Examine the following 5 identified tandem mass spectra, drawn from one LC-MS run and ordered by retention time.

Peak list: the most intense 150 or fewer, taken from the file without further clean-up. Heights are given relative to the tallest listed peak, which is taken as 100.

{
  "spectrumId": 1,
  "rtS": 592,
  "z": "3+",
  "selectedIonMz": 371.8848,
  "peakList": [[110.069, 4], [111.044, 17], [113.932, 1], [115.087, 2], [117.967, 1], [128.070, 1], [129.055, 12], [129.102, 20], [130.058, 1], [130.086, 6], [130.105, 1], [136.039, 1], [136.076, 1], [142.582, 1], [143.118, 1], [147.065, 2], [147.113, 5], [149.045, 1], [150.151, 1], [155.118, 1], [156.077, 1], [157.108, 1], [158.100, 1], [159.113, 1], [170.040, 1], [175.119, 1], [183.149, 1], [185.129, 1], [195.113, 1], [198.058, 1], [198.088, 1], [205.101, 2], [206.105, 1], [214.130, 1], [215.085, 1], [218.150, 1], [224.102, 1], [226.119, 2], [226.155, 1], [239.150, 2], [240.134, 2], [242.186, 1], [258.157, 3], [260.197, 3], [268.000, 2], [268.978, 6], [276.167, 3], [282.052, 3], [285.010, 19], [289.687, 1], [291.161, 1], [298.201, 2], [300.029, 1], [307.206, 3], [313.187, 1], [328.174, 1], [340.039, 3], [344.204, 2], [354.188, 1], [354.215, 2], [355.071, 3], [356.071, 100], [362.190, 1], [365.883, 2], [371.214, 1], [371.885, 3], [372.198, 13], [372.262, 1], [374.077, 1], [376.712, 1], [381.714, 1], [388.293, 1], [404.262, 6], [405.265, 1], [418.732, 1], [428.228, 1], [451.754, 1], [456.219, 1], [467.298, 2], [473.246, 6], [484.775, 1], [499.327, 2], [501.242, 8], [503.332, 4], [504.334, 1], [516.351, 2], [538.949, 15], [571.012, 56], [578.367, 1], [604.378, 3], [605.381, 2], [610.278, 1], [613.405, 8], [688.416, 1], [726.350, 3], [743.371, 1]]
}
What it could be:
- RTNEPQKLK	probable
Molecular formula: C47H84N16O15
Mass error: +2.1 ppm
Bond coverage: 6 of 8
Taxon: Homo sapiens
Observed mass: 1112.633 Da
Fragment assignments: 147.113 (y1) | 260.197 (y2) | 388.293 (y3) | 516.351 (y4) | 613.405 (y5) | 307.206 (y5²⁺) | 258.157 (b2) | 501.242 (b4) | 726.350 (b6) | 129.102 (y1-H2O) | 130.086 (y1-NH3) | 242.186 (y2-H2O) | 499.327 (y4-NH3) | 354.188 (b3-H2O) | 344.204 (a3) | 473.246 (a4) | 365.883 (precursor-H2O³⁺) | 371.885 (precursor³⁺) | 130.105 (y1-H2O+i)

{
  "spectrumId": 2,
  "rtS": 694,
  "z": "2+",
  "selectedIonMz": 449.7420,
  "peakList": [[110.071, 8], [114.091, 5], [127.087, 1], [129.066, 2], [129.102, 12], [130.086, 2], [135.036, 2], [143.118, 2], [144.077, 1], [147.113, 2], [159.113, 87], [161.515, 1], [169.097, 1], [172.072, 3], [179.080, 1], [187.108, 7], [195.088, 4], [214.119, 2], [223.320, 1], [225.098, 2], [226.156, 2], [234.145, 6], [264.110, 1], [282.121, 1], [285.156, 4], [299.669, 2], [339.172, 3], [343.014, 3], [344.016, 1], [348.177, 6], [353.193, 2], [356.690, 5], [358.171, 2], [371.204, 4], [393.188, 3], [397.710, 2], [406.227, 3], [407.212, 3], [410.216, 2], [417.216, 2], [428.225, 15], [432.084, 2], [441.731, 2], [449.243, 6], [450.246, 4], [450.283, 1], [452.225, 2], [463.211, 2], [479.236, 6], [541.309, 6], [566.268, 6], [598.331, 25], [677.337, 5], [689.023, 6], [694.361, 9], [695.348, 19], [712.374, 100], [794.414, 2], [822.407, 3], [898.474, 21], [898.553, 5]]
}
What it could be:
- SVNGIGHSK	confident
Molecular formula: C37H63N13O13
Mass error: +2.9 ppm
Bond coverage: 8 of 8
Taxon: Homo sapiens
Observed mass: 897.469 Da
Fragment assignments: 147.113 (y1) | 234.145 (y2) | 371.204 (y3) | 428.225 (y4) | 541.309 (y5) | 598.331 (y6) | 299.669 (y6²⁺) | 712.374 (y7) | 356.690 (y7²⁺) | 406.227 (y8²⁺) | 187.108 (b2) | 358.171 (b4) | 129.102 (y1-H2O) | 130.086 (y1-NH3) | 353.193 (y3-H2O) | 410.216 (y4-H2O) | 694.361 (y7-H2O) | 695.348 (y7-NH3) | 348.177 (y7-NH3²⁺) | 794.414 (y8-NH3) | 397.710 (y8-NH3²⁺) | 169.097 (b2-H2O) | 159.113 (a2) | 898.474 (precursor) | 144.077 (internal-NG-CO) | 172.072 (internal-NG) | 195.088 (internal-GH) | 214.119 (internal-VN) | 225.098 (internal-HS) | 264.110 (internal-GHS-H2O) | 282.121 (internal-GHS) | 285.156 (internal-NGI) | 110.071 (immonium H)

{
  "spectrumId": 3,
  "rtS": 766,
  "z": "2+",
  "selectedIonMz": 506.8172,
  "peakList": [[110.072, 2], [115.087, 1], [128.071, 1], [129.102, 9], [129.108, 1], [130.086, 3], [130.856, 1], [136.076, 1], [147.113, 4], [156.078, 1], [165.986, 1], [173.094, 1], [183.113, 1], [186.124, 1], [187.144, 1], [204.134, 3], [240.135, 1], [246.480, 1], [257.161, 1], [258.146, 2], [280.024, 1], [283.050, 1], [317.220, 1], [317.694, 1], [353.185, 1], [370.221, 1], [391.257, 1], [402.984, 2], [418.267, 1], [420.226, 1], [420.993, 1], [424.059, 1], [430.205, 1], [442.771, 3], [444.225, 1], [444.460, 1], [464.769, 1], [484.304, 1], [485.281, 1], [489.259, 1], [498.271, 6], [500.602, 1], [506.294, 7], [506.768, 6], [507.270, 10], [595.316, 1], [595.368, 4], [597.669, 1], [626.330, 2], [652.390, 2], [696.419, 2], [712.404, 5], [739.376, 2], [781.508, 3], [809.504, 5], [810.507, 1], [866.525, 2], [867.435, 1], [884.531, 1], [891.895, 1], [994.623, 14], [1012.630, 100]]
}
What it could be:
- RVNPKTIGK	probable
Molecular formula: C44H81N15O12
Mass error: +0.9 ppm
Bond coverage: 5 of 8
Taxon: Homo sapiens
Observed mass: 1011.620 Da
Fragment assignments: 147.113 (y1) | 204.134 (y2) | 317.220 (y3) | 418.267 (y4) | 370.221 (b3) | 595.368 (b5) | 696.419 (b6) | 809.504 (b7) | 866.525 (b8) | 129.102 (y1-H2O) | 130.086 (y1-NH3) | 186.124 (y2-H2O) | 781.508 (a7) | 1012.630 (precursor) | 810.507 (b7+i)

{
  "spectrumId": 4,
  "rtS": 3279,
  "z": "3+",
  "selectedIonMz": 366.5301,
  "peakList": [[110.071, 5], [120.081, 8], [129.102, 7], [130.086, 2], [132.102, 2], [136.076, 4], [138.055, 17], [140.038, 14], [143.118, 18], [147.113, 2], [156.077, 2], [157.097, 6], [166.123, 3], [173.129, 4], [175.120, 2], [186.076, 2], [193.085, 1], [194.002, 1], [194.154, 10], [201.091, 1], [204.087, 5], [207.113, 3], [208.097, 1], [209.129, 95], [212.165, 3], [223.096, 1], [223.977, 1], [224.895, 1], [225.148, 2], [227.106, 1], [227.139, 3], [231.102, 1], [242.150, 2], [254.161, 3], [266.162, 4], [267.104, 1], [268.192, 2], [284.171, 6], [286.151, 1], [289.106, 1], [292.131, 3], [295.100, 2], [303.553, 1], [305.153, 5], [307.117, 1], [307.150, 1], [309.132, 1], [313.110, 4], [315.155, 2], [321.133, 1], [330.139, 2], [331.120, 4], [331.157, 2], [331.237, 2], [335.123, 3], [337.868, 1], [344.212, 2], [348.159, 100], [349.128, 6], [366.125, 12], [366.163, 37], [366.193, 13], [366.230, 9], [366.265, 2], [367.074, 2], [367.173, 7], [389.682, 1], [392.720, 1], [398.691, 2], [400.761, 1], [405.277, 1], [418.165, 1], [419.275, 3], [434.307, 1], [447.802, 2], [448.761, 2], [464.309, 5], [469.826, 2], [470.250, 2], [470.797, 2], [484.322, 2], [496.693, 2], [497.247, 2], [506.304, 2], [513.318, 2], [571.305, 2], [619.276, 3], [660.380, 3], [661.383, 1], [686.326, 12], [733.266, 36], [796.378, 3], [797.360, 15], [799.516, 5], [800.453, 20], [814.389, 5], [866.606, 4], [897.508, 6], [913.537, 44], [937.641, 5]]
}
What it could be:
- GIIQDTWHK	probable
Molecular formula: C50H76N14O14
Mass error: +1.8 ppm
Bond coverage: 6 of 8
Taxon: Homo sapiens
Observed mass: 1096.568 Da
Fragment assignments: 147.113 (y1) | 284.171 (y2) | 470.250 (y3) | 571.305 (y4) | 286.151 (y4²⁺) | 686.326 (y5) | 814.389 (y6) | 129.102 (y1-H2O) | 130.086 (y1-NH3) | 266.162 (y2-H2O) | 796.378 (y6-H2O) | 797.360 (y6-NH3) | 398.691 (y6-H2O²⁺) | 143.118 (a2) | 110.071 (immonium H)

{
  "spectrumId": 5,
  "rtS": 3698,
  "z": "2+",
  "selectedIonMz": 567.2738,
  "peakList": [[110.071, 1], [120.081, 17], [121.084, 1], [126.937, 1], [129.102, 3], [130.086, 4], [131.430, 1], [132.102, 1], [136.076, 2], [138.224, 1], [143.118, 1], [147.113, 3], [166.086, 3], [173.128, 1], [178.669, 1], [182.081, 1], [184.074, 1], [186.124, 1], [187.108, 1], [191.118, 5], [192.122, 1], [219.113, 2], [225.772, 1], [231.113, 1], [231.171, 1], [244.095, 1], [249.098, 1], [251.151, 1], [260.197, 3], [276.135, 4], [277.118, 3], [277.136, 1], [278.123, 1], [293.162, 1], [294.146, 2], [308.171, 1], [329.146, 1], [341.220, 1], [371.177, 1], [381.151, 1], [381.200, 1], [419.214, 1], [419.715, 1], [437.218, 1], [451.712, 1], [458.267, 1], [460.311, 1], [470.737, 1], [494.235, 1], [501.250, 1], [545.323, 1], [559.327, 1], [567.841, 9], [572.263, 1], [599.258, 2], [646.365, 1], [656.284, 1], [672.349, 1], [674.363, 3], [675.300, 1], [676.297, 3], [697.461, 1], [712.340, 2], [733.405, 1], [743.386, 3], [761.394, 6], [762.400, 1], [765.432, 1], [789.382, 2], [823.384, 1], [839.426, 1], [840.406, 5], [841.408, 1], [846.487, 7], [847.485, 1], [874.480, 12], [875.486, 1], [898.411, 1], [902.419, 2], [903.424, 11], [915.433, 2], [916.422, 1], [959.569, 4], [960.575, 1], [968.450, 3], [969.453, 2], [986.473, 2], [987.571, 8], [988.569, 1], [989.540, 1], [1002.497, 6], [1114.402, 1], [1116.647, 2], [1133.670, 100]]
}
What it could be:
- FANEHLQQF	confident
Molecular formula: C52H72N14O15
Mass error: +2.5 ppm
Bond coverage: 7 of 8
Observed mass: 1132.533 Da
Fragment assignments: 166.086 (y1) | 294.146 (y2) | 672.349 (y5) | 915.433 (y7) | 986.473 (y8) | 219.113 (b2) | 599.258 (b5) | 712.340 (b6) | 840.406 (b7) | 276.135 (y2-H2O) | 277.118 (y2-NH3) | 898.411 (y7-NH3) | 191.118 (a2) | 110.071 (immonium H) | 120.081 (immonium F) | 121.084 (immonium F+i) | 192.122 (a2+i) | 277.136 (y2-H2O+i) | 278.123 (y2-NH3+i) | 841.408 (b7+i)

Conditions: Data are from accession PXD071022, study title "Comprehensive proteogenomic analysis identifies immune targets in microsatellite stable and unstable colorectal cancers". Species of origin: Homo sapiens. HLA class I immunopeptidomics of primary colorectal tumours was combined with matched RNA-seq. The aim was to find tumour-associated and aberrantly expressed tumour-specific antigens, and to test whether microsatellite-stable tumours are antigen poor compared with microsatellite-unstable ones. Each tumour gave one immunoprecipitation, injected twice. The sample: material: primary tumor tissue (colon); clinical group: colorectal adenocarcinoma; extract: HLA class I peptides (W6/32 immunoprecipitation). The peptides went into the measurement without being digested by a protease. The peptides were measured on Orbitrap Ascend.